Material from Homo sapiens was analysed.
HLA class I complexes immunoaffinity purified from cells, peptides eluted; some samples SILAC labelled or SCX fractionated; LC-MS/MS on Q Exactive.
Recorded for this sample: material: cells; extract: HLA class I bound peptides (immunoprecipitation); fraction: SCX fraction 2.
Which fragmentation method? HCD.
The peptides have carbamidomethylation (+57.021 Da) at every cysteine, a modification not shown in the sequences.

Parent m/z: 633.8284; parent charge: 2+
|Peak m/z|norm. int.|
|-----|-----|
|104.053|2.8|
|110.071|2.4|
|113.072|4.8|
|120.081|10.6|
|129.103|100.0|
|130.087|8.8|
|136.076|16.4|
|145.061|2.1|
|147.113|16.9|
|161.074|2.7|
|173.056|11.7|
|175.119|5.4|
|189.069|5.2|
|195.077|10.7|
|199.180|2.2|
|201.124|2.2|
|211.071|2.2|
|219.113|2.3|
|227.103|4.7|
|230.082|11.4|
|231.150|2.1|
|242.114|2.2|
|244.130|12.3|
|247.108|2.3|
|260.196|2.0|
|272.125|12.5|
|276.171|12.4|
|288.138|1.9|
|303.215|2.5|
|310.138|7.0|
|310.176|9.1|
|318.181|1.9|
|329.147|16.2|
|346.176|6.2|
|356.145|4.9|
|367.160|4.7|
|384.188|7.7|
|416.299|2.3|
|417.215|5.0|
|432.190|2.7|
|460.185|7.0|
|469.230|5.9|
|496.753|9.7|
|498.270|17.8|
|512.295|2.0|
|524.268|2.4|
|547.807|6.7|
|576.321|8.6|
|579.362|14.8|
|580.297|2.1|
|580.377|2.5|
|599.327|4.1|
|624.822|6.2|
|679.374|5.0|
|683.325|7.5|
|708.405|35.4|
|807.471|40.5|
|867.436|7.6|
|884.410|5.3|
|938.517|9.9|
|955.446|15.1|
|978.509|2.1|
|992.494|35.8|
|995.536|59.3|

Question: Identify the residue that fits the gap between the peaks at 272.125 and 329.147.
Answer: A difference of 57.022 is observed; it matches glycine (G), residue mass 57.021.

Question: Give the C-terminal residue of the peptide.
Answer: K, that is, lysine.

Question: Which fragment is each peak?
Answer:
129.10,y1-H2O
995.54,y8
807.47,y6
708.41,y5
498.27,y8^2
147.11,y1
136.08,immonium Y
329.15,b4
579.36,y4
272.13,b3
244.13,a3
173.06,b2
938.52,y7
130.09,y1-NH3
576.32,y10^2
460.19,b5
547.81,y9^2
624.82,p-H2O^2
189.07,internal-GM
104.05,immonium M
161.07,internal-GM-CO
432.19,a5
303.22,y2
416.30,y3
145.06,a2
978.51,y8-NH3
288.14,internal-VGM

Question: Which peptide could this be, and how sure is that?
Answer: DGVGMVEYLRK (99%)